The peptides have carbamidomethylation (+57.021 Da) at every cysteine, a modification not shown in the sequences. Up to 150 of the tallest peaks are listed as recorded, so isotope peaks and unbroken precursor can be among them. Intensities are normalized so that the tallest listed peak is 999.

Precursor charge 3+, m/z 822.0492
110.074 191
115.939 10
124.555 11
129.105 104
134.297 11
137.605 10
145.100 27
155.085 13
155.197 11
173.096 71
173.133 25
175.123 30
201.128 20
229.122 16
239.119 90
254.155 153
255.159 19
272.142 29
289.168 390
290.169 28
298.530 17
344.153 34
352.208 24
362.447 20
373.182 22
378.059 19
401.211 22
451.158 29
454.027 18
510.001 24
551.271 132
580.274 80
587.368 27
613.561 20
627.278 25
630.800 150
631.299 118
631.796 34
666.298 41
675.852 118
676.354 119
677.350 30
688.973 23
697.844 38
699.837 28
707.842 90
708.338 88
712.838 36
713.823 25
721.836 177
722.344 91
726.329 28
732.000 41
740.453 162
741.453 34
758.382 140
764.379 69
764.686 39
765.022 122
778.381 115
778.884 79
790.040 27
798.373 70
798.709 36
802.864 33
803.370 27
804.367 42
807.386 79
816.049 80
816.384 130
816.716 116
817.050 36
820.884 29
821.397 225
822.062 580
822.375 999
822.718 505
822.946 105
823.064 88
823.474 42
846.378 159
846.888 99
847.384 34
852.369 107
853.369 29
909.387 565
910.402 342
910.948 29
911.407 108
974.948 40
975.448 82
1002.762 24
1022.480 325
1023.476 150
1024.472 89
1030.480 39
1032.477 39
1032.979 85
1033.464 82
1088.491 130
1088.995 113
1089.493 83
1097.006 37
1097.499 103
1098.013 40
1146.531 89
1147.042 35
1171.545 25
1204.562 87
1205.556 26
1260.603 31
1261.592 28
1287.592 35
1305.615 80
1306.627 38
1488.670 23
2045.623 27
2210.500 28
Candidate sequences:
* DGIFEVKATAGDTHLGGEDFDNR (85%)
PTMs: none
Chemical formula: C105H158N30O39
Matched intensity: 27%
Precursor neutral mass: 2463.126 Da
Labelled peaks:
ion	m/z
y8	909.387
y15²⁺	802.864
y21²⁺	1146.531
y21³⁺	764.686
b12	1204.562
b13	1305.615
b14²⁺	721.836
b15²⁺	778.381
b21²⁺	1088.491
b13-H2O	1287.592
b14-H2O²⁺	712.838
b16-NH3²⁺	798.373
b20-NH3²⁺	1022.480
p-H2O³⁺	816.049
immonium H	110.074
b14²⁺ 13C	722.344
b15²⁺ 13C	778.884
y15²⁺ 13C	803.370
p-H2O³⁺ 13C	816.384
p-H2O³⁺ 13C2	816.716
p-H2O³⁺ 13C3	817.050
b21²⁺ 13C	1088.995
b21²⁺ 13C2	1089.493
y21²⁺ 13C	1147.042
b12 13C	1205.556
b13 13C	1306.627

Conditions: This one is from Homo sapiens. Fragmented using HCD.